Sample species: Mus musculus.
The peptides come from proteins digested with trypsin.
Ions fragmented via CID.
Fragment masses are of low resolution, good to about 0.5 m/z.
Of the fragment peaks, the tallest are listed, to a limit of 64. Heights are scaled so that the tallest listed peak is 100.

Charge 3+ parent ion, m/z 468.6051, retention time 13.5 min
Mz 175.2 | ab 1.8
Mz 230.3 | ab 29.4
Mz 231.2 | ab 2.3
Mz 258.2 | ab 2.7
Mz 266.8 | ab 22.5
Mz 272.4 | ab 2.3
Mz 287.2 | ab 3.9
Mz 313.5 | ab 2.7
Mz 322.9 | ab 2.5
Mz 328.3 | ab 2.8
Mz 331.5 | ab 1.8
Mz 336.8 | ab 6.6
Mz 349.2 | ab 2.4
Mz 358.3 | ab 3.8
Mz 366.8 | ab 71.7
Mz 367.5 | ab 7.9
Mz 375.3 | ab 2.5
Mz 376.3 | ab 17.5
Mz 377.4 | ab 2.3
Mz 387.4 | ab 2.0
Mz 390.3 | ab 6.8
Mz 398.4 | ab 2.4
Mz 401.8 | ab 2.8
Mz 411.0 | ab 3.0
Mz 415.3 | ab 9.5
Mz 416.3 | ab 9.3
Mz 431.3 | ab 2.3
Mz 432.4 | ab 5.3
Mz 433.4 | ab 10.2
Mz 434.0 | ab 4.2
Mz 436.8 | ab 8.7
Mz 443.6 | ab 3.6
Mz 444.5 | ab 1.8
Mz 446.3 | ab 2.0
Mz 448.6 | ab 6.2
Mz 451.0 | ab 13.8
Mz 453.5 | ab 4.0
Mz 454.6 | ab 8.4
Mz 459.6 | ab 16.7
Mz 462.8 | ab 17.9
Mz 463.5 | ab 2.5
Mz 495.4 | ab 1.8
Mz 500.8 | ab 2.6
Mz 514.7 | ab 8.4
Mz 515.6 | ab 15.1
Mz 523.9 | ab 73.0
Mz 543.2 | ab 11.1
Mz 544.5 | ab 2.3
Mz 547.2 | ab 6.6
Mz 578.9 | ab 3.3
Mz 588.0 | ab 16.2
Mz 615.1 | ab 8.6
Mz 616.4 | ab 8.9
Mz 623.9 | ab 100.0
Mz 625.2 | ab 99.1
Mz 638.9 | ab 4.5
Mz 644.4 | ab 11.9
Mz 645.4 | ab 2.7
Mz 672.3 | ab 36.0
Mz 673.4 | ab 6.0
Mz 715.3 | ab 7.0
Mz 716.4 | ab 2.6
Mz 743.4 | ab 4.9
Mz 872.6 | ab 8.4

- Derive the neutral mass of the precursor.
  The neutral mass is 1402.793 Da, from (m/z − 1.00728) × 3.

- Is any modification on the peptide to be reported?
  Yes: a TMT 6/10/11-plex tag on the N-terminus and a TMT 6/10/11-plex tag on K8.

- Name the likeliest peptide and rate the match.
  1) (tmt)-GQQEAERK(tmt)	99%

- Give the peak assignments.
  y4(2+) = 366.8, b4 = 672.3, y2(2+) = 266.8, prec-H2O(3+) = 462.8, y1 = 376.3, y3-NH3 or a4 = 644.4, b3 = 543.2, b2 = 415.3, b6(2+) = 436.8, b6 = 872.6, b7(2+) = 514.7, b4(2+) = 336.8, b4 iso1 = 673.4, b5 = 743.4, b1 = 287.2, y1 iso1 = 377.4, y5(2+) = 431.3, a2 = 387.4